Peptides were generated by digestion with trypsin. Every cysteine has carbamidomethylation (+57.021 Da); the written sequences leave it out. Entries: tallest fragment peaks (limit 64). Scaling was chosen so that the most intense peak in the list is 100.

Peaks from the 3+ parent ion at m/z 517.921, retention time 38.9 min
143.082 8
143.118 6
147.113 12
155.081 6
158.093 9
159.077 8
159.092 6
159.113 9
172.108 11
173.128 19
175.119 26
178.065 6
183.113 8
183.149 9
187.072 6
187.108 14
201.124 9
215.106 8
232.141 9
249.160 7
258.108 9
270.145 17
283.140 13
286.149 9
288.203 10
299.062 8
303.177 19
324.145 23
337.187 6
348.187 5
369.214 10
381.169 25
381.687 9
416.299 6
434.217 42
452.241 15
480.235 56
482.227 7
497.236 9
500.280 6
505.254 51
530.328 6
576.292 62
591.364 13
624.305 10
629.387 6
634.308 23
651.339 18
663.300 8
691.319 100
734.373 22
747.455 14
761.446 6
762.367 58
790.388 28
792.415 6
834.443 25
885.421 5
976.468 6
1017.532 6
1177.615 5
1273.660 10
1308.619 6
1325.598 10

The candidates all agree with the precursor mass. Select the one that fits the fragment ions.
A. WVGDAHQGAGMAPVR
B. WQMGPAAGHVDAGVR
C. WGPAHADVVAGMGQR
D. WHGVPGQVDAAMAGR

Choose D, WHGVPGQVDAAMAGR. In terms of matched b and y ions, the counts are 1 for A, 1 for B, 2 for C and 15 for D.

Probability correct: 99%
Identified fragments:
y1 175.12
y2 232.14
y3 303.18
y4 434.22
y5 505.25
y6 576.29
y7 691.32
y8 790.39
b2 324.15
b3 381.17
b4 480.24
b6 634.31
b7 762.37
b7++ 381.69
b9 976.47
y1-NH3 158.09
y3-NH3 286.15
a4 452.24
a7 734.37
int AA 143.08
int PG 155.08
int DA-CO 159.08
int DA 187.07
int DAA 258.11
int PGQ 283.14
int PGQVD 497.24
W immonium 159.09